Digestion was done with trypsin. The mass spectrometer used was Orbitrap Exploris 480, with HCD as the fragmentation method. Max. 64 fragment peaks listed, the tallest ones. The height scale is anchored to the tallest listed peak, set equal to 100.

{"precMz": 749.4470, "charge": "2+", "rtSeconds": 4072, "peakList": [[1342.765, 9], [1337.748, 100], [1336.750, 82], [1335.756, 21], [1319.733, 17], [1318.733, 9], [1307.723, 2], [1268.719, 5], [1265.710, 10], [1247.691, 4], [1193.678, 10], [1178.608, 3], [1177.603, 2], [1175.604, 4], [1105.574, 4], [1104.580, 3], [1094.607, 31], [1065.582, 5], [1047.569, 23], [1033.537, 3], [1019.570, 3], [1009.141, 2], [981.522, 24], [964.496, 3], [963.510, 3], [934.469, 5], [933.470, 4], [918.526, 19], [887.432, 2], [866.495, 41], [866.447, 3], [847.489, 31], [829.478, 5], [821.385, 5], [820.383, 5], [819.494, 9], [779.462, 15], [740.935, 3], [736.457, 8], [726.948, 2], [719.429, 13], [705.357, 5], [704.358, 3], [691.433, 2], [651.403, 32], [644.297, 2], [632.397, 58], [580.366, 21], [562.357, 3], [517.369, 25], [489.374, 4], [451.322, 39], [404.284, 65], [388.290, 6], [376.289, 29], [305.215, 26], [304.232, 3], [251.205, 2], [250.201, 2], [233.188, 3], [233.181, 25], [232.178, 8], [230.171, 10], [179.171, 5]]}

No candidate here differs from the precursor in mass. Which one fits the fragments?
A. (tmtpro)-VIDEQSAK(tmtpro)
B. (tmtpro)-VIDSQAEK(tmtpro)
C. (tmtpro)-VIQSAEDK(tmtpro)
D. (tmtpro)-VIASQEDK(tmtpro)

The answer is B.

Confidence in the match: 99%
Annotation: 451.322 is y1, 580.366 is y2, 651.403 is y3, 779.462 is y4, 866.495 is y5, 981.522 is y6, 1094.607 is y7, 404.284 is b1, 517.369 is b2, 632.397 is b3, 719.429 is b4, 847.489 is b5, 918.526 is b6, 1047.569 is b7, 562.357 is y2-18, 963.510 is y6-18, 964.496 is y6-17, 829.478 is b5-18, 376.289 is a1, 489.374 is a2, 691.433 is a4, 819.494 is a5, 1019.570 is a7, 740.935 is precursor-17^2+, 305.215 is cleaved tag